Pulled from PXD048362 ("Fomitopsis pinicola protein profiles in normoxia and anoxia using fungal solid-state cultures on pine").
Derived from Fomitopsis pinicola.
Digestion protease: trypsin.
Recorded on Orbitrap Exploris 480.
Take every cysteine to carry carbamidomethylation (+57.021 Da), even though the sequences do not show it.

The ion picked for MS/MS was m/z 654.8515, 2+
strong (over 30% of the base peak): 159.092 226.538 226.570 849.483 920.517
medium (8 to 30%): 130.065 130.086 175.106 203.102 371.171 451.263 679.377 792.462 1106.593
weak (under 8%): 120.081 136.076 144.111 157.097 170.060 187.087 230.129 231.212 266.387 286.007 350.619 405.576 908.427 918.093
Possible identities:
1. TTWAGLLDYLR | very strong
Molecular formula: C61H93N15O17; Explained intensity: 52%; Bond coverage: 6 of 10; Order not shown by the fragments: L7-D8, Y9-R11
Fragment ions: Y immonium (136.08), W immonium (159.09), a2+ (175.11), b2+ (203.10), b3-H2O+ (371.17), y3+ (451.26), y5+ (679.38), y6+ (792.46), y7+ (849.48), y8+ (920.52), y9+ (1106.59)